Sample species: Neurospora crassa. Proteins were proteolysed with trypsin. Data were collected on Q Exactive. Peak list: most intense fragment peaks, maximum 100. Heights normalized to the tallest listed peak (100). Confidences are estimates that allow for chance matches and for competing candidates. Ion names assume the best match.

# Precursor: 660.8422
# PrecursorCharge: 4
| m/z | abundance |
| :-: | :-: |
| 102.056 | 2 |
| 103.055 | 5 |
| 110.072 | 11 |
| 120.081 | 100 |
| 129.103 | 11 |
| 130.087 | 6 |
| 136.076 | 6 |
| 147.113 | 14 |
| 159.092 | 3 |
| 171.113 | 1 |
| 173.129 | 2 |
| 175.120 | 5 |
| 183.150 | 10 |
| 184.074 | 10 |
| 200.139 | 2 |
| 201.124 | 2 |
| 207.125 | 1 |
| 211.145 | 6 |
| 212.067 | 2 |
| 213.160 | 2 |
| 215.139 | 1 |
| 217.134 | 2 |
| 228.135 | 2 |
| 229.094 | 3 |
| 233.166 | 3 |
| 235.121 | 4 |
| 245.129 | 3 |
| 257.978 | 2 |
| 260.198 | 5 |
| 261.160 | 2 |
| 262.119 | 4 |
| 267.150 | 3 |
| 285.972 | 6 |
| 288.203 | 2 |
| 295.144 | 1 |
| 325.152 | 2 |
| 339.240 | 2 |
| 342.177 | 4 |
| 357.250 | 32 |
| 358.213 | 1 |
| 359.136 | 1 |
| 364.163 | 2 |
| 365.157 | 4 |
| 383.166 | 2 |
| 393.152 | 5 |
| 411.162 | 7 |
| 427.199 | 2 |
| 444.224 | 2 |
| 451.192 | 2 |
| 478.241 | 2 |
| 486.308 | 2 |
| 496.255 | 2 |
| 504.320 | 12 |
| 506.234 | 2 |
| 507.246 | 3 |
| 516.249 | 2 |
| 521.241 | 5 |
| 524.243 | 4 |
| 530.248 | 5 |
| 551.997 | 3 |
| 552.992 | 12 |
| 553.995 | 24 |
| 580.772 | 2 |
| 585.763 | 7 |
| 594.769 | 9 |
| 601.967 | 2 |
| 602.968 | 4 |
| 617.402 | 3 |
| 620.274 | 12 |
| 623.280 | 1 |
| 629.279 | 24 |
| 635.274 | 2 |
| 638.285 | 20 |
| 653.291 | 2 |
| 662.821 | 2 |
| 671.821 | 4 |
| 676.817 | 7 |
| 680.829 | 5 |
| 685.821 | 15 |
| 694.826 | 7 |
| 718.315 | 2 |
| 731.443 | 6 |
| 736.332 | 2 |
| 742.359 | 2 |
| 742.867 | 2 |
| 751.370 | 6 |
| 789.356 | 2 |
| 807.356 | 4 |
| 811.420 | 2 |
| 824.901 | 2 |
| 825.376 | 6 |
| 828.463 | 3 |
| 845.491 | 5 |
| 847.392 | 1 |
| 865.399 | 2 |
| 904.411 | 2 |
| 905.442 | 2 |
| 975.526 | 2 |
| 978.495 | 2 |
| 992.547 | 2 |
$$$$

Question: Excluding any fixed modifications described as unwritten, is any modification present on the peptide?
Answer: No, none to report.

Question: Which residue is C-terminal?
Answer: Residue: lysine (K).

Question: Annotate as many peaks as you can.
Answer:
147.11 → y1
260.20 → y2
357.25 → y3
504.32 → y4
617.40 → y5
731.44 → y6
845.49 → y7
992.55 → y8
411.16 → b4
524.24 → b5
653.29 → b6
825.38 → b8
530.25 → b10^2
594.77 → b11^2
638.29 → b12^2
694.83 → b13^2
751.37 → b14^2
824.90 → b15^2
129.10 → y1-H2O
130.09 → y1-NH3
339.24 → y3-H2O
486.31 → y4-H2O
828.46 → y7-NH3
975.53 → y8-NH3
393.15 → b4-H2O
506.23 → b5-H2O
635.27 → b6-H2O
736.33 → b7-H2O
807.36 → b8-H2O
904.41 → b9-H2O
521.24 → b10-H2O^2
585.76 → b11-H2O^2
629.28 → b12-H2O^2
685.82 → b13-H2O^2
742.36 → b14-H2O^2
102.06 → a1
383.17 → a4
496.26 → a5
173.13 → internal SL-CO
183.15 → internal PL-CO
200.14 → internal NL-CO
201.12 → internal SL
207.13 → internal PH-CO
211.15 → internal PL
217.13 → internal FP-CO
228.14 → internal NL
229.09 → internal NN
233.17 → internal LF-CO
235.12 → internal PH
245.13 → internal FP
261.16 → internal LF
262.12 → internal FN
267.15 → internal FF-CO
295.14 → internal FF
342.18 → internal NNL
358.21 → internal LFP
364.16 → internal PHE
451.19 → internal PHES
110.07 → H immonium
120.08 → F immonium
742.87 → b14-H2O^2 M+1

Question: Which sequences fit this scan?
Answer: ESGHIETAPHESLLFFNNLFPLK
Match confidence: 99%

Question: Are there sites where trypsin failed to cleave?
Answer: No missed sites.

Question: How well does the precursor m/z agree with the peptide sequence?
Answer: We calculate m/z 660.8419, so the error is +0.5 ppm.